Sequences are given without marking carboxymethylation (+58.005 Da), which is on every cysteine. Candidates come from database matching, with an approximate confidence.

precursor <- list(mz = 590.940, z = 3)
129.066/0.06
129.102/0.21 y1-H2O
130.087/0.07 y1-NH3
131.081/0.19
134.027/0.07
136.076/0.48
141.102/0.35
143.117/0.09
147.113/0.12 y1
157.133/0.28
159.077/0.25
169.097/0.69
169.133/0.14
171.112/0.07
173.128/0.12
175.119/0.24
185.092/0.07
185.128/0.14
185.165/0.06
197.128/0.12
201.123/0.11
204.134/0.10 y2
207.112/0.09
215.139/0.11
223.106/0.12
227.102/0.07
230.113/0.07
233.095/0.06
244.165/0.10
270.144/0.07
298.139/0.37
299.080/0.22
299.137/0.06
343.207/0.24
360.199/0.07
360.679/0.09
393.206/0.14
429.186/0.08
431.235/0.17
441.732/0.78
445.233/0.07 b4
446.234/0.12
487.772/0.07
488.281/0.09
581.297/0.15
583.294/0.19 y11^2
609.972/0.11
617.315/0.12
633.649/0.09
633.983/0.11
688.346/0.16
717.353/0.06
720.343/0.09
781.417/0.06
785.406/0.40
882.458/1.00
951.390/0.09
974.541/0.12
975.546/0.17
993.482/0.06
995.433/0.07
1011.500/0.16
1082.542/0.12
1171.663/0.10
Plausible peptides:
1. HLGHCTDTDDTSLLGK | 0.90
Mods: only the fixed ones
Calculated monoisotopic mass: 1769.7890 Da
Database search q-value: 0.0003
Species: Callithrix jacchus
Residues whose order the peaks leave open: H1-H4, T6-L14

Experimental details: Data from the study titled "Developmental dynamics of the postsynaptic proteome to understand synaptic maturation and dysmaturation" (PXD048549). Species in the dataset: Callithrix jacchus and Mus musculus. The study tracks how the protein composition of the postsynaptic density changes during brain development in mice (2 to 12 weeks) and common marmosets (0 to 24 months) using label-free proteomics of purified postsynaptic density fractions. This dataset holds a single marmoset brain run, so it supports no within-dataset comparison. Sample conditions: health: normal; time: adult; extract: postsynaptic density fraction. Enzyme used for proteolysis: trypsin. Fragmentation: HCD; instrument: Q Exactive HF-X.